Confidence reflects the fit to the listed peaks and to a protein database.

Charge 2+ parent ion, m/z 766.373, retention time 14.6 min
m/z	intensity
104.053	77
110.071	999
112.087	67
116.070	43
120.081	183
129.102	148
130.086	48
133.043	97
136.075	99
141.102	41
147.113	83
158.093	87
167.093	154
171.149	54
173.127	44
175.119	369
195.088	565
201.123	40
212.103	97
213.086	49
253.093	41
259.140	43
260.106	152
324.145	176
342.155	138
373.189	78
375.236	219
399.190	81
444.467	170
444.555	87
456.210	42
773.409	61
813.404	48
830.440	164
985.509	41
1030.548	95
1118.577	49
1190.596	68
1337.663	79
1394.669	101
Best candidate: HGFC[+57.0215]SLGPSVDVTR (firm, 99%)
Elemental formula: C65H102N20O21S | Calculated monoisotopic mass: 1530.7249 Da | Explained intensity: 73% | Cleavages seen: 8 of 13 | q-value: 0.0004 | Measured neutral mass: 1530.731 Da | Order not fixed by the main ion series: S5-L6, P8-D11, V12-T13
Peak labels:
175.119	y1
375.236	y3
773.409	y7
830.440	y8
1030.548	y10
1190.596	y11
1337.663	y12
1394.669	y13
195.088	b2
342.155	b3
158.093	y1-NH3
259.140	y2-NH3
813.404	y8-NH3
324.145	b3-H2O
167.093	a2
173.127	int. SL-CO
201.123	int. SL
399.190	int. PSVD
110.071	Imm-H
112.087	Imm-R-NH3
120.081	Imm-F
133.043	Imm-C(cam)

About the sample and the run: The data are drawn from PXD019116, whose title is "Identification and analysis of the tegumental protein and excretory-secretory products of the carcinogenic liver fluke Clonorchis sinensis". The study's record names Rattus norvegicus and Clonorchis sinensis. Experimental condition: time: adult stage. Proteolysis: trypsin. Data were collected on LTQ Orbitrap Elite.